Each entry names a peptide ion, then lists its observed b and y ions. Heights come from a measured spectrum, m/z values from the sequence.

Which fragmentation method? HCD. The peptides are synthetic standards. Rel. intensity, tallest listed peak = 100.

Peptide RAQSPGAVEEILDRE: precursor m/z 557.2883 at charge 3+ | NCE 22
<pre>
> 148.060 | 13.90 y1
> 228.146 | 0.59 b2
> 266.640 | 2.43 y4++
> 270.648 | 0.41 b5++
> 299.159 | 3.30 b6++
> 304.162 | 11.31 y2
> 323.182 | 11.52 y5++
> 334.677 | 32.84 b7++
> 356.204 | 7.52 b3
> 384.212 | 46.44 b8++
> 387.703 | 4.61 y6++
> 419.188 | 64.21 y3
> 443.236 | 16.71 b4
> 448.733 | 45.41 b9++
> 452.225 | 14.32 y7++
> 501.759 | 12.12 y8++
> 513.254 | 68.12 b10++
> 532.273 | 100.00 y4
> 537.277 | 1.25 y9++
> 540.289 | 0.29 b5
> 569.796 | 34.06 b11++
> 597.310 | 17.92 b6
> 614.314 | 3.42 y11++
> 626.338 | 8.26 b12++
> 645.357 | 45.21 y5
> 657.830 | 1.05 y12++
> 668.347 | 82.57 b7
> 683.852 | 0.87 b13++
> 757.378 | 1.45 y14++
> 761.902 | 31.54 b14++
> 767.416 | 47.63 b8
> 774.399 | 43.43 y6
> 896.458 | 15.00 b9
> 903.442 | 40.65 y7
> 1002.510 | 4.25 y8
> 1025.501 | 25.90 b10
> 1130.569 | 0.67 y10
> 1138.585 | 3.02 b11
</pre>

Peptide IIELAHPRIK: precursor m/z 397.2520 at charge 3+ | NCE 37
<pre>
> 147.113 | 12.70 y1
> 227.175 | 4.83 b2
> 260.197 | 3.65 y2
> 325.708 | 13.72 y5++
> 339.203 | 1.88 b6++
> 356.218 | 6.73 b3
> 361.227 | 3.91 y6++
> 416.298 | 3.95 y3
> 417.769 | 1.72 y7++
> 482.290 | 3.83 y8++
> 513.351 | 100.00 y4
> 522.322 | 4.91 b9++
> 650.410 | 25.66 y5
> 721.447 | 29.10 y6
> 834.531 | 17.60 y7
> 963.573 | 7.92 y8
</pre>

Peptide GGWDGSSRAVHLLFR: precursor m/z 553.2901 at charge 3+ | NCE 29
<pre>
> 115.050 | 1.86 b2
> 175.119 | 5.55 y1
> 301.130 | 6.77 b3
> 322.187 | 0.92 y2
> 343.211 | 8.26 y5++
> 402.175 | 1.23 b8++
> 416.156 | 4.64 b4
> 435.271 | 6.64 y3
> 437.694 | 1.32 b9++
> 548.355 | 12.70 y4
> 549.830 | 3.79 y9++
> 555.757 | 10.01 b11++
> 593.346 | 7.21 y10++
> 612.299 | 2.53 b12++
> 621.857 | 64.94 y11++
> 668.841 | 1.18 b13++
> 679.370 | 100.00 y12++
> 685.414 | 9.34 y5
> 772.410 | 12.16 y13++
> 973.449 | 5.93 b10
</pre>

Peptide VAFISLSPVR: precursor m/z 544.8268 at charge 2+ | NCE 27
<pre>
> 171.113 | 18.46 b2
> 175.119 | 1.72 y1
> 318.181 | 38.18 b3
> 371.240 | 8.29 y3
> 386.240 | 2.02 y7++
> 431.265 | 4.35 b4
> 458.272 | 24.79 y4
> 459.774 | 6.12 y8++
> 495.293 | 0.87 y9++
> 518.297 | 2.48 b5
> 571.356 | 19.04 y5
> 631.381 | 0.56 b6
> 658.388 | 100.00 y6
> 718.413 | 0.37 b7
> 771.472 | 33.33 y7
> 918.541 | 24.16 y8
> 989.578 | 7.32 y9
</pre>